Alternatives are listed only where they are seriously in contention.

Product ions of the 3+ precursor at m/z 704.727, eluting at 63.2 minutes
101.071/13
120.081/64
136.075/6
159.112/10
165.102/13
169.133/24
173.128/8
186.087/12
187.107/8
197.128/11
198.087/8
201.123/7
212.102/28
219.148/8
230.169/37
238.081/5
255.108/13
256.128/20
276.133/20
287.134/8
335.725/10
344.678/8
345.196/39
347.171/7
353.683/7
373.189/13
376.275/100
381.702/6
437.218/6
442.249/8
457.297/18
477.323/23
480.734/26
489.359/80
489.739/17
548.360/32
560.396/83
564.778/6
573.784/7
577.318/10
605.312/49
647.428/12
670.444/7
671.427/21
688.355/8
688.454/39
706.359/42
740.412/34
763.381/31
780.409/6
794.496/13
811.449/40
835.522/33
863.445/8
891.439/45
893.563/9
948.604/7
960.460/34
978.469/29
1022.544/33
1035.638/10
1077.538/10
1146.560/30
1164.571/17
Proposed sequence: (+229.16)-DPYTGQSVSLFQALK(+229.16) (confident)
Modified residues: a TMT 6/10/11-plex tag on the N-terminus and a TMT 6/10/11-plex tag on K15; Calculated monoisotopic mass: 2111.1669 Da; Intensity explained: 67%; Cleavages seen: 14 of 14; Taxon: Homo sapiens; Neutral mass: 2111.159 Da; Residues whose order the peaks leave open: none
Peak assignments: y1 at 376.275; y3 at 560.396; y2 at 489.359; imm(F) at 120.081; b3 at 605.312; b6 at 891.439; b4 at 706.359; y4 at 688.454; b1 at 345.196; intact tag at 230.169; b7-H2O at 960.460; y5 at 835.522; b5 at 763.381; b9-H2O at 1146.560; b7 at 978.469; y4-NH3 at 671.427; int FQ at 276.133; b9 at 1164.571; imm(Q) at 101.071; int GQ at 186.087; int SV-CO at 159.112; a3 at 577.318; y7 at 1035.638; b8 at 1077.538; int SL-CO at 173.128; b2 at 442.249; int TGQ at 287.134; b4-H2O at 688.355; a6 at 863.445; int SV at 187.107; int FQA at 347.171; y6 at 948.604; int SL at 201.123; y4-H2O at 670.444; imm(Y) at 136.075
Apparently also in the isolation window: (+229.16)-LNPADAPNPVVFVATK(+229.16)/3 at m/z 704.42, with b2 at 457.297; y2 at 477.323; y3 at 548.360; y4 at 647.428; b5 at 740.412; y5 at 794.496; b6 at 811.449; y6 at 893.563; b8 at 1022.544

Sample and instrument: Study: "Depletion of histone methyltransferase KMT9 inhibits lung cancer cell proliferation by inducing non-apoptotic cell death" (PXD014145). Organism(s): Homo sapiens. The sample: strain: A549; material: cells; time: 3 days after transfection; medium: DMEM with 10% fetal calf serum; mixed conditions: siControl and siKMT9alpha knock-down, 4 replicates each. Digested with trypsin. Recorded with HCD fragmentation (instrument: Q Exactive).